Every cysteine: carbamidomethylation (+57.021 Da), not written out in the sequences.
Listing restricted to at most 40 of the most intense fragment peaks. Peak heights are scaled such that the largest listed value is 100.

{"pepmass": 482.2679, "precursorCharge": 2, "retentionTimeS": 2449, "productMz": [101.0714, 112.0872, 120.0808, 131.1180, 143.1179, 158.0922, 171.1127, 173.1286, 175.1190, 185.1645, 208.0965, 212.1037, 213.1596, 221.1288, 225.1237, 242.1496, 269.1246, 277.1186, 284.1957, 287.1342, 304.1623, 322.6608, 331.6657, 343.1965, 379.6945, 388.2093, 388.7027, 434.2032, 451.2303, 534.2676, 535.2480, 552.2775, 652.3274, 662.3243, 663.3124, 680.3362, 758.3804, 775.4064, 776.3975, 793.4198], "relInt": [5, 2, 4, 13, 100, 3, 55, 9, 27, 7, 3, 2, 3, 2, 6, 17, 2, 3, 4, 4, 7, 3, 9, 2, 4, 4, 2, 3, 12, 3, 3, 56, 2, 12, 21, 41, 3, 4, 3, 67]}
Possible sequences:
1) AVLQTFER (prob. 99%)
Modifications: none; Theoretical neutral mass: 962.5185 Da; Matched intensity: 91%; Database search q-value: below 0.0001; Measured neutral mass: 962.521 Da; Residues whose order the peaks leave open: A1-V2
Assigned peaks:
- 143.1179: a2
- 793.4198: y6
- 552.2775: y4
- 171.1127: b2
- 680.3362: y5
- 175.1190: y1
- 663.3124: y5-NH3
- 242.1496: int(LQ)
- 662.3243: y5-H2O
- 451.2303: y3
- 331.6657: y5-H2O²⁺
- 185.1645: int(VL-CO)
- 304.1623: y2
- 101.0714: Q immonium
- 388.2093: y6-H2O²⁺
- 284.1957: b3
- 120.0808: F immonium
- 287.1342: y2-NH3
- 775.4064: y6-H2O
- 434.2032: y3-NH3
- 535.2480: y4-NH3
- 776.3975: y6-NH3
- 158.0922: y1-NH3
- 534.2676: y4-H2O
- 213.1596: int(VL)
- 277.1186: int(FE)
- 388.7027: y6-NH3²⁺
- 343.1965: int(LQT)
- 112.0872: R-NH3 immonium

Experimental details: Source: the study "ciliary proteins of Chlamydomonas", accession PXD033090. Organism(s): Chlamydomonas reinhardtii. Sample details: strain: 21gr (CC-1690, mt+); genotype: wild type; material: cilia. Protease for the digest: trypsin. Spectra were recorded on Q Exactive HF using HCD fragmentation.